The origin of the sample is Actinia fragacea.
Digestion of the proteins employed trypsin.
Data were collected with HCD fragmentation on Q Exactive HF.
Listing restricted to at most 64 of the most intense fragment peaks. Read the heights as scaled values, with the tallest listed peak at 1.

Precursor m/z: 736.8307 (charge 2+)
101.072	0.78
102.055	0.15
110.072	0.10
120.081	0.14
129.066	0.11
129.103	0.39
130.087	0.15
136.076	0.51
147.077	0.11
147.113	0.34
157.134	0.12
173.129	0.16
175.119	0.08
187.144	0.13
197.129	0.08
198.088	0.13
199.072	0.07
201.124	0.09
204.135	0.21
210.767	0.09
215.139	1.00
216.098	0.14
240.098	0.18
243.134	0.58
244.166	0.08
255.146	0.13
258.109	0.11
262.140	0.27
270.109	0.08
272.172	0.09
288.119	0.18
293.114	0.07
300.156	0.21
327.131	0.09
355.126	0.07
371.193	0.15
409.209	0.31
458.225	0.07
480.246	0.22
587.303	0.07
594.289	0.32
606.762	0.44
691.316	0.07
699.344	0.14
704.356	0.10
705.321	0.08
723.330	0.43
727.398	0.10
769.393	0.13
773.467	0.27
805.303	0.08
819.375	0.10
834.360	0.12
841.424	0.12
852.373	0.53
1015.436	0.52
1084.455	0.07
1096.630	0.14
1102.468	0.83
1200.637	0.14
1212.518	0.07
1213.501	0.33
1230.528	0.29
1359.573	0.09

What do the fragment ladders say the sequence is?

The precursor is at m/z 736.8307, its charge is 2+, and its neutral mass is 1471.647 Da.

y series | from C-terminus | start H2O + H+ (19.018):
y1 147.113: +128.095 = K
y2 262.140: +115.027 = D
y3 409.209: +147.069 = F
y4 480.246: +71.037 = A
y5 594.289: +114.043 = N
y6 723.330: +129.041 = E
y7 852.373: +129.043 = E
y8 1015.436: +163.063 = Y
y9 1102.468: +87.032 = S
y10 1230.528: +128.060 = Q
y11 1359.573: +129.045 = E
Whole peptide (MH+) minus the last y ion: 113.08 = L/I

b series (read from the N-terminus; start 1.007, a proton):
b2 243.134: +242.127 = a mass that would fit E + L/I, or K + N
b3 371.193: +128.059 = Q
b4 458.225: +87.032 = S

The matched peptide reads LEQSYEENAFDK and has a calculated mass of 1471.647 Da. The mass differences alone cannot distinguish L from I.

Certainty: 0.99
What each peak is: 215.139 [a2] | 1102.468 [y9] | 101.072 [immonium Q] | 243.134 [b2] | 852.373 [y7] | 1015.436 [y8] | 136.076 [immonium Y] | 606.762 [y10-H2O 2+] | 723.330 [y6] | 129.103 [y1-H2O] | 147.113 [y1] | 1213.501 [y10-NH3] | 594.289 [y5] | 409.209 [y3] | 1230.528 [y10] | 262.140 [y2] | 480.246 [y4] | 240.098 [int. EQ-H2O] | 102.055 [immonium E] | 130.087 [y1-NH3] | 371.193 [b3] | 120.081 [immonium F] | 216.098 [int. QS] | 198.088 [int. QS-H2O] | 834.360 [y7-H2O] | 258.109 [int. EQ] | 1359.573 [y11] | 705.321 [y6-H2O] | 1212.518 [y10-H2O] | 458.225 [b4] | 293.114 [int. YE] | 1084.455 [y9-H2O]